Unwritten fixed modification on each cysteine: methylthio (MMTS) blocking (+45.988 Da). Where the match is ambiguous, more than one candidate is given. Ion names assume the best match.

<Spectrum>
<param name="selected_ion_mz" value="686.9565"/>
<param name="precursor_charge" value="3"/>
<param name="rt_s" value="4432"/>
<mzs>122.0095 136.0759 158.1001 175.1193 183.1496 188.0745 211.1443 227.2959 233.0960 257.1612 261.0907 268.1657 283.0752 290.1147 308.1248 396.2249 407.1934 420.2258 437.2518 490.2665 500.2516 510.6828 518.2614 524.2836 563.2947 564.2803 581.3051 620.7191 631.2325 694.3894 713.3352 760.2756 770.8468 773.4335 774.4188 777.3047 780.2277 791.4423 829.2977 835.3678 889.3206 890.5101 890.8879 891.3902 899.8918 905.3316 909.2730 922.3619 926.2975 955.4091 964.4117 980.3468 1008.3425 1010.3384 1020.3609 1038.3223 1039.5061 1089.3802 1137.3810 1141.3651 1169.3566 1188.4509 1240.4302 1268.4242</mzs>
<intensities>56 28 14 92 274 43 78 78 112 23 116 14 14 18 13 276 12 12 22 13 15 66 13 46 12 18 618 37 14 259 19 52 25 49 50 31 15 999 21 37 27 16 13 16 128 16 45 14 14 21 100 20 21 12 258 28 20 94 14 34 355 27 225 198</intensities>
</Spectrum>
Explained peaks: 791.4423 (y7) | 581.3051 (y5) | 1169.3566 (b9) | 396.2249 (y7²⁺) | 183.1496 (internal PI-CO) | 694.3894 (y6) | 1020.3609 (b8) | 1240.4302 (a10) | 1268.4242 (b10) | 899.8918 (y15²⁺) | 261.0907 (b2) | 233.0960 (a2) | 964.4117 (y16²⁺) | 175.1193 (y1) | 211.1443 (internal PI) | 510.6828 (b8²⁺) | 774.4188 (y7-NH3) | 773.4335 (y7-H2O) | 524.2836 (y4) | 835.3678 (y14²⁺) | 1141.3651 (a9) | 136.0759 (imm. Y) | 770.8468 (y13²⁺) | 257.1612 (y2-NH3) | 437.2518 (y3) | 955.4091 (y16-H2O²⁺) | 1039.5061 (y9) | 713.3352 (y12²⁺) | 564.2803 (y5-NH3) | 290.1147 (internal GSY-H2O) | 891.3902 (y15-H2O²⁺ isotope) | 890.5101 (y8) | 905.3316 (b7) | 268.1657 (internal PIG) | 308.1248 (internal GSY) | 890.8879 (y15-H2O²⁺) | 518.2614 (internal PIGSY) | 420.2258 (y3-NH3) | 407.1934 (internal GSYV) | 563.2947 (y5-H2O)
Rank 1: MEEEDRDDCVPIGSYVR
Posterior probability: 99%
Formula: C83H131N23O32S3; Explained intensity: 87%; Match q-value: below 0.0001; Residues whose order the peaks leave open: R6-D7, Y15-V16

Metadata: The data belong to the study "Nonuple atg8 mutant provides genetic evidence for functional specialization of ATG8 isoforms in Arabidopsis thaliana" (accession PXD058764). The sample was obtained from Arabidopsis thaliana. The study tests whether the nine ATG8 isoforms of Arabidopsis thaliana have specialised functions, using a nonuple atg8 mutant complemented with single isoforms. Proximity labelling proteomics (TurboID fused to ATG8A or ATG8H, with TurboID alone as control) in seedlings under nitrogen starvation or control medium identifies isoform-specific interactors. Sample details: strain: Col-0; material: seedlings, 7-day-old; extract: streptavidin pull-down of biotinylated proteins, on-bead trypsin digest. Peptides were generated by digestion with trypsin. Instrument and fragmentation method: Orbitrap Exploris 480, HCD.